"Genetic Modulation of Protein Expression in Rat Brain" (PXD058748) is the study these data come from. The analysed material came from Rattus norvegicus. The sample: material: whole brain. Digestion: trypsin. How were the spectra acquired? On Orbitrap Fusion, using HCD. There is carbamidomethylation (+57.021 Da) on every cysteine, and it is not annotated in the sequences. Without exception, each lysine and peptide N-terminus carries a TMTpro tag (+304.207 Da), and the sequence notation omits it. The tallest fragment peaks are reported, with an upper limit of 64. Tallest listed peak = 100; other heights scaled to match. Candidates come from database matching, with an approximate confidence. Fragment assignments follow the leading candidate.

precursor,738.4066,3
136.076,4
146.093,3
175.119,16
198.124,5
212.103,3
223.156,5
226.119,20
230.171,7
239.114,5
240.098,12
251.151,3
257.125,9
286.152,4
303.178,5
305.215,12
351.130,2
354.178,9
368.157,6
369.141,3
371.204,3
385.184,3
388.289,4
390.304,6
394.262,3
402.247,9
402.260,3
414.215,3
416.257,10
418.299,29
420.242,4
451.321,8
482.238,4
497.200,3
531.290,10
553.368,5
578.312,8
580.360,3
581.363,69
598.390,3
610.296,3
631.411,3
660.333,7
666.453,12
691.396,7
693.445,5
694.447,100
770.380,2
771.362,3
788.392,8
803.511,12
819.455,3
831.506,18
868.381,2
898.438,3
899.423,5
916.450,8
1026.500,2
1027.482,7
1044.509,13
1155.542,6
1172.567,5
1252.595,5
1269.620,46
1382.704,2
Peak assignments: 175.119 [y1] | 303.178 [y2] | 402.247 [y3] | 531.290 [y4] | 660.333 [y5] | 788.392 [y6] | 916.450 [y7] | 1044.509 [y8] | 1172.567 [y9] | 1269.620 [y10] | 1382.704 [y11] | 418.299 [b1] | 581.363 [b2] | 694.447 [b3] | 831.506 [b4] | 416.257 [b4++] | 286.152 [y2-NH3] | 770.380 [y6-H2O] | 771.362 [y6-NH3] | 898.438 [y7-H2O] | 899.423 [y7-NH3] | 1026.500 [y8-H2O] | 1027.482 [y8-NH3] | 1155.542 [y9-NH3] | 1252.595 [y10-NH3] | 390.304 [a1] | 553.368 [a2] | 666.453 [a3] | 803.511 [a4] | 198.124 [int. PQ-CO] | 223.156 [int. LH-CO] | 226.119 [int. PQ] | 251.151 [int. LH] | 257.125 [int. QQ] | 354.178 [int. PQQ] | 385.184 [int. QQQ] | 414.215 [int. YLH] | 482.238 [int. PQQQ] | 610.296 [int. PQQQQ] | 136.076 [immonium Y] | 305.215 [intact tag]
Suggested sequence: LYLHIPQQQQEEVQR, probability 99%
PTMs: only the fixed ones
Chemical formula: C92[13C]7H158N26[15N]2O29
Precursor mass error: +2.5 ppm
Share of listed intensity explained: 83%
From protein: Death domain-containing membrane protein NRADD (Nradd, Q8K5A9)
Precursor neutral mass: 2212.198 Da
Order taken from the database: none